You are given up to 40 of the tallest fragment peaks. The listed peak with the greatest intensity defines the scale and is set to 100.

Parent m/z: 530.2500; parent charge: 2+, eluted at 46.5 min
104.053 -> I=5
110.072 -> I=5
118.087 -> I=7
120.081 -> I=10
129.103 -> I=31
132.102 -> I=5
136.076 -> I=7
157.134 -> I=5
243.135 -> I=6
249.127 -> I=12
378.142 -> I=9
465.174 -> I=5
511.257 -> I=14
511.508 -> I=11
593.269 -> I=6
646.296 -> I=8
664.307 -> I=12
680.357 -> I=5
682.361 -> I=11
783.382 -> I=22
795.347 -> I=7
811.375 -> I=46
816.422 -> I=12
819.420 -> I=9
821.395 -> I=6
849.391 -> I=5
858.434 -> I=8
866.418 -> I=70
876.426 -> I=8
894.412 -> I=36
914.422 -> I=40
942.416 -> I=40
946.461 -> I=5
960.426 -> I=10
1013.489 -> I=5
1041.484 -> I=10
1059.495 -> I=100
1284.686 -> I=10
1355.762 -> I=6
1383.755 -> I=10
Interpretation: [-17.0265]-QEHSKAFMV
ID confidence: high, 99%
Also possible: none
Chemical formula: C47H70N12O14S
Bonds covered: 7 of 8
From protein: Protein regulator of cytokinesis 1 (PRC1, O43663)
Position in protein: 415-423
Protein's organism: Homo sapiens
Residues the ladder does not order: Q1-E2
Peak labels:
prec: 1059.495
b7: 811.375
a8: 914.422
b8: 942.416
a7: 783.382
b6: 664.307
y2: 249.127
y6: 682.361
imm. F: 120.081
b3: 378.142
y7: 819.420
b6-H2O: 646.296
y1: 118.087
b5: 593.269
imm. M: 104.053
b4: 465.174
imm. H: 110.072

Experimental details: Source species: Homo sapiens. The sample: strain: ECN90 beta-cell line; material: pancreatic beta cells; treatment: interferon-alpha; fraction: odd HPLC fractions pool. These peptides were analyzed without prior protease digestion. MS instrument: Q Exactive HF.